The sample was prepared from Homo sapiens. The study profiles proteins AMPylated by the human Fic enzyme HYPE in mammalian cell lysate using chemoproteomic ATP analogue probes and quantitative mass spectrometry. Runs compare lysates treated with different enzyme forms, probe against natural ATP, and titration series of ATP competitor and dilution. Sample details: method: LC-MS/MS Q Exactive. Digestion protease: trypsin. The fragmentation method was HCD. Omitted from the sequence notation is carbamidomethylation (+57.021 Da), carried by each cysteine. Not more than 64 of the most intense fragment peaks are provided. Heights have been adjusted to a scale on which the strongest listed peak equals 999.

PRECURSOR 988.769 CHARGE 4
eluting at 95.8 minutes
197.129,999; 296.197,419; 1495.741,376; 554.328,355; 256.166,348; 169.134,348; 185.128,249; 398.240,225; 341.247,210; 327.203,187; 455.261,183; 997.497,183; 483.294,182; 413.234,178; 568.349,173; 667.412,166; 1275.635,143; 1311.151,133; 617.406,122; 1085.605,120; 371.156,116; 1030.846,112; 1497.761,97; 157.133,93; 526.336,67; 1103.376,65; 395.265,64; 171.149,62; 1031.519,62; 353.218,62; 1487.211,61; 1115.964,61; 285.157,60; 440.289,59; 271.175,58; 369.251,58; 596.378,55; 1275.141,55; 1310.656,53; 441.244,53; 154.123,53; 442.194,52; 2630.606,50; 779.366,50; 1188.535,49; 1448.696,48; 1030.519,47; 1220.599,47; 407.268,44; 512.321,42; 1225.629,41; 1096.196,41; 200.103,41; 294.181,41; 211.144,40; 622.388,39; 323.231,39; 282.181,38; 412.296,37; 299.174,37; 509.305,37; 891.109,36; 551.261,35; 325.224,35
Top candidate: AIAIAAGVPVVPGTDAPITSLHEAHEFSN[Deamidated]TYGFPIIFK (confidence 90%)
PTMs: deamidation on N29 | Elemental formula: C185H279N43O53 | Residues whose order the peaks leave open: A1-I2, A6-G7, P9-V10, P12-D15, P17-N29, T30-F33, P34-I35, F37-K38
Marked peaks: a2 (157.133), b2 (185.128), internal-AAG (200.103), b3 (256.166), internal-API (282.181), y2 (294.181), internal-VPV (296.197), internal-AAGV (299.174), internal-AIAA (327.203), internal-GVPV (353.218), b4 (369.251), internal-PGTD (371.156), internal-VPVV (395.265), y3 (407.268), a5 (412.296), b5 (440.289), internal-PGTDA (442.194), b7 (568.349), y5 (617.406), b8 (667.412), y27+++ (997.497), y28+++ (1030.519), y28+++ 13C (1030.846), y9 (1085.605), y22++ (1275.141), y22++ 13C (1275.635), y23++ (1310.656), y23++ 13C (1311.151), y27-NH3++ (1487.211), y27++ (1495.741)